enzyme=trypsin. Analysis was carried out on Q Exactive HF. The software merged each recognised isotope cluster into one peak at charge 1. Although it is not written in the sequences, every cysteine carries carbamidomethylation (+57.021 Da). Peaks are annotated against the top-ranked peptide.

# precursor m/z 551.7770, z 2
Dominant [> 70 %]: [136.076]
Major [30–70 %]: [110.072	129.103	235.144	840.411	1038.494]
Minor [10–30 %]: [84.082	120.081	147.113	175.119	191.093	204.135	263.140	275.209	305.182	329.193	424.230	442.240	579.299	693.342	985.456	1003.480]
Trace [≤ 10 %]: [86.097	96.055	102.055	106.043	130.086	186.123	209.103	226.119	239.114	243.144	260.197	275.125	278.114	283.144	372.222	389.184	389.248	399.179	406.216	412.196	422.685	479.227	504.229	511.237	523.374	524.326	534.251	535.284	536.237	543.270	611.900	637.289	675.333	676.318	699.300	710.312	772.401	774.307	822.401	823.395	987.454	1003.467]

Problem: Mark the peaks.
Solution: [(147.11, "y(1) +K"), (204.14, "y(2) +G"), (305.18, "y(3) +T"), (442.24, "y(4) +H"), (579.30, "y(5) +H"), (693.34, "y(6) +N"), (840.41, "y(7) +F"), (1003.48, "y(8) +Y"), (263.14, "b(2) +VY"), (129.10, "y(1)-18"), (130.09, "y(1)-17"), (186.12, "y(2)-18"), (424.23, "y(4)-18"), (675.33, "y(6)-18"), (676.32, "y(6)-17"), (822.40, "y(7)-18"), (412.20, "y(7)-17^2"), (985.46, "y(8)-18"), (235.14, "a(2)"), (239.11, "int HT"), (275.13, "int HH"), (399.18, "int FNH"), (536.24, "int FNHH"), (84.08, "K-17 immonium"), (110.07, "H immonium"), (120.08, "F immonium"), (136.08, "Y immonium")]

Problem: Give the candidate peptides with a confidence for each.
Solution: VYFNHHTGK
Match confidence: very strong

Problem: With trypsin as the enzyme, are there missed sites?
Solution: There are none.

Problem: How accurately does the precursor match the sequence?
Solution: The mass error is +3.5 ppm, as the calculated m/z is 551.7751.